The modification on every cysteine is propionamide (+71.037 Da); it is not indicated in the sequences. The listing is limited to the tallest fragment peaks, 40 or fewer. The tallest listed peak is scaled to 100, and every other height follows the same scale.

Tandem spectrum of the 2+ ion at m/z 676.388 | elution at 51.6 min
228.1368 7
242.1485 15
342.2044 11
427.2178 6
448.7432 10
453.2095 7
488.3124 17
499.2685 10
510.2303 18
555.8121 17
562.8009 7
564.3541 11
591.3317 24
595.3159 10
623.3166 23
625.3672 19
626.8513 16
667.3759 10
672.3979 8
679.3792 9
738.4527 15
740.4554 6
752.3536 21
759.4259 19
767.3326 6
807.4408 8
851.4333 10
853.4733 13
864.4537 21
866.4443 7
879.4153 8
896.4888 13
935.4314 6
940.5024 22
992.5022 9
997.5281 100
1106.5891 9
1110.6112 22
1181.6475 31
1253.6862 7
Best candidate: VAALGSDLHIEVK
Reliability: 99%
Modifications: none
Theoretical neutral mass: 1350.7507 Da
Bond coverage: 10 of 12
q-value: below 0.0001
Protein: Butyrophilin subfamily 3 member A3 (BTN3A3, O00478)
Neutral mass: 1350.761 Da
Interpreted peaks: 242.1485 is b3; 342.2044 is internal-IEV; 453.2095 is internal-SDLH; 488.3124 is y4; 499.2685 is y9 2+; 555.8121 is y10 2+; 591.3317 is y11 2+; 625.3672 is y5; 626.8513 is y12 2+; 667.3759 is p-H2O 2+; 738.4527 is y6; 853.4733 is y7; 864.4537 is b9; 940.5024 is y8; 997.5281 is y9; 1106.5891 is b11; 1110.6112 is y10; 1181.6475 is y11

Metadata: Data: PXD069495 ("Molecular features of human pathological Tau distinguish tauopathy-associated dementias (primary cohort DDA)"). The sample is from Homo sapiens. The sample: material: cerebral cortex; clinical group: chronic traumatic encephalopathy; extract: sarkosyl-insoluble fraction. Proteins were cut into peptides with trypsin. Spectrometer: timsTOF Pro.